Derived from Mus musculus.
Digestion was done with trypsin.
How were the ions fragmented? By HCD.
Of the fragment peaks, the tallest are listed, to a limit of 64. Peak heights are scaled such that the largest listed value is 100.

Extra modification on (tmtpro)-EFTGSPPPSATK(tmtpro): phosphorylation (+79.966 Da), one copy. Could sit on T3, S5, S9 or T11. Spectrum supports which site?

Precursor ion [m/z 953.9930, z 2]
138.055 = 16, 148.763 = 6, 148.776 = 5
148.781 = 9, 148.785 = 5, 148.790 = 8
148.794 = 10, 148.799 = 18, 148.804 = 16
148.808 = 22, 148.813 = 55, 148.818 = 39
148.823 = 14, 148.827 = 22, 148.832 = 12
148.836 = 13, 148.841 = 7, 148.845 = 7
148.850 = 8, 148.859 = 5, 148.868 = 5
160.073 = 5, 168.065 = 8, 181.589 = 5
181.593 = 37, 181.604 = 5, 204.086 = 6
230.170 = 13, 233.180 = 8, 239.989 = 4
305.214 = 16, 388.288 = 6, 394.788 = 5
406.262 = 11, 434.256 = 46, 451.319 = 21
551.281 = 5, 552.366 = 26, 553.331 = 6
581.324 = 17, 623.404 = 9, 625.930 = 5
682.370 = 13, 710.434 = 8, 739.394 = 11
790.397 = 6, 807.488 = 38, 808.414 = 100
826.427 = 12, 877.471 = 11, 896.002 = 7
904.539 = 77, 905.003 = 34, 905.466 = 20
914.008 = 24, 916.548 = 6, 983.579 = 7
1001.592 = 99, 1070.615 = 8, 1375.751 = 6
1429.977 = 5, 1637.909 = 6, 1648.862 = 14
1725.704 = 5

A fit to b3 at 682.370 and b4 at 739.394 is obtained with S5 and not with T3. The assignment to S5 agrees with y5 at 807.488, y6 at 904.539 and y7 at 1001.592, while the assignment to S9 does not. The site that agrees with y5 at 807.488, y6 at 904.539 and y7 at 1001.592 is S5 and not T11. The modification resides on S5; written in full, (tmtpro)-EFTGS(ph)PPPSATK(tmtpro).

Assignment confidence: almost certain
Peak labels:
tag ion	305.214
a1	406.262
b1	434.256
y1	451.319
internal PPPSAT	551.281
y2	552.366
a2	553.331
b2	581.324
y3	623.404
b3	682.370
y4	710.434
b4	739.394
y5	807.488
b5-H3PO4	808.414
y6	904.539
parent-H3PO4(2+)	905.003
b6-H3PO4	905.466
y7-H2O	983.579
y7	1001.592
y8-H3PO4	1070.615
y11-H3PO4	1375.751